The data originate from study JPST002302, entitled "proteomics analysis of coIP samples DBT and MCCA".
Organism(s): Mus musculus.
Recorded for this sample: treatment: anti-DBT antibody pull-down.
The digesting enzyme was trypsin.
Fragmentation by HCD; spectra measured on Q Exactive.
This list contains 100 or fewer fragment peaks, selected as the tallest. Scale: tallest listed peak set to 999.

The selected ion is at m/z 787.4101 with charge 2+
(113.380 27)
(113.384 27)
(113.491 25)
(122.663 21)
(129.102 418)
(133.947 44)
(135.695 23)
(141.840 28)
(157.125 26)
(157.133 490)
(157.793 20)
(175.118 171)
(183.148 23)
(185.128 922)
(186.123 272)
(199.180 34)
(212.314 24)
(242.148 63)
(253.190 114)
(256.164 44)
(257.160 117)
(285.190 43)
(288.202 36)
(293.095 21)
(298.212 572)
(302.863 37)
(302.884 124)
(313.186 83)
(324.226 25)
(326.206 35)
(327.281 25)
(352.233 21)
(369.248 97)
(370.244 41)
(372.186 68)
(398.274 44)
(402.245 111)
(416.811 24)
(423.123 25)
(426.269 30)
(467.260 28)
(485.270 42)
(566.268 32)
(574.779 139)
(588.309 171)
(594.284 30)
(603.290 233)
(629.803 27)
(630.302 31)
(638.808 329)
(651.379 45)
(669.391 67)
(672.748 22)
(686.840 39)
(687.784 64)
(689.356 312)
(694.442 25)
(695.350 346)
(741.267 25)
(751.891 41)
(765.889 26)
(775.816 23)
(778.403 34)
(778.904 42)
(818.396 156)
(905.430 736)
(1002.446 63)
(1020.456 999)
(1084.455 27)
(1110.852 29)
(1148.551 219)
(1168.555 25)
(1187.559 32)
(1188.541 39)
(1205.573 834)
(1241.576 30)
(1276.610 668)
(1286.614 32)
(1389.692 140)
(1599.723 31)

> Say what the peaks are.
y1 +R (175.118) | y2 +I (288.202) | y3 +N (402.245) | y5 +GE (588.309) | y6 +T (689.356) | y7 +E (818.396) | y8 +S (905.430) | y9 +D (1020.456) | y10 +K (1148.551) | y10++ (574.779) | y11 +G (1205.573) | y11++ (603.290) | y12 +A (1276.610) | y12++ (638.808) | y13 +L (1389.692) | y13++ (695.350) | y14++ +L (751.891) | b2 +AL (185.128) | b3 +L (298.212) | b4 +A (369.248) | b5 +G (426.269) | b7 +KD (669.391) | b13 (1286.614) | y9-H2O (1002.446) | y10-NH3++ (566.268) | y11-H2O (1187.559) | y11-NH3 (1188.541) | y11-H2O++ (594.284) | y12-H2O++ (629.803) | y13-NH3++ (686.840) | b7-H2O (651.379) | a2 (157.133) | a5 (398.274) | p-H2O++ (778.403) | p-NH3++ (778.904) | GK internal (186.123) | LAG internal (242.148) | AGK internal (257.160) | LAGK internal (370.244) | AGKD internal (372.186) | y12-H2O++ 13C (630.302)

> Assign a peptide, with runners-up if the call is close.
ALLAGKDSETGENIR, 0.99

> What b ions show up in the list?
b2, b3, b4, b5, b7 and b13.

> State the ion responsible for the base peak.
mz=1020.456; ion=y9; description=the last 9 residues (DSETGENIR), charge 1+

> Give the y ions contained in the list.
y1, y2, y3, y5, y6, y7, y8, y9, y10, y11, y12, y13 and y14.